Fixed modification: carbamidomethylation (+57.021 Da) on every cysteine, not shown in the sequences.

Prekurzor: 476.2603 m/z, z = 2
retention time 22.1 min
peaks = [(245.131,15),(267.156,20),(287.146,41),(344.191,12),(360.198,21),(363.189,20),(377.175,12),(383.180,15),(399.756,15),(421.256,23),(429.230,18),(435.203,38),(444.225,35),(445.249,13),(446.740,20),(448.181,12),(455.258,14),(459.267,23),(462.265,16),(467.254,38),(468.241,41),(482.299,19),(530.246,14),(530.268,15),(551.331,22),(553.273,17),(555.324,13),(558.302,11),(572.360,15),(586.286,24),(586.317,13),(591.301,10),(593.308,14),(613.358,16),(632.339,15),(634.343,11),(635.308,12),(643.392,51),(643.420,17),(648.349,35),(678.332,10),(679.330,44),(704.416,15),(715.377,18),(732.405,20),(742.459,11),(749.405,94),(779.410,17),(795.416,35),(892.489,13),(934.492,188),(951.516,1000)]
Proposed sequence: RFWTSVR (confidence 90%)
Formula: C44H66N14O10 | Source protein: N-succinylglutamate 5-semialdehyde dehydrogenase 1 (astD1, Q9AAL5) | Location: 405-411
Assigned peaks: 287.146 is b2-NH3, 344.191 is y3-NH3, 462.265 is y4, 467.254 is precursor-H2O(2+), 591.301 is b4, 648.349 is y5, 678.332 is b5, 795.416 is y6, 951.516 is precursor

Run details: In terms of species, the sample is from Caulobacter vibrioides NA1000. Sample conditions: strain: NA1000; medium: PYE. The protein sample was treated with trypsin for digestion. Recorded on timsTOF Pro.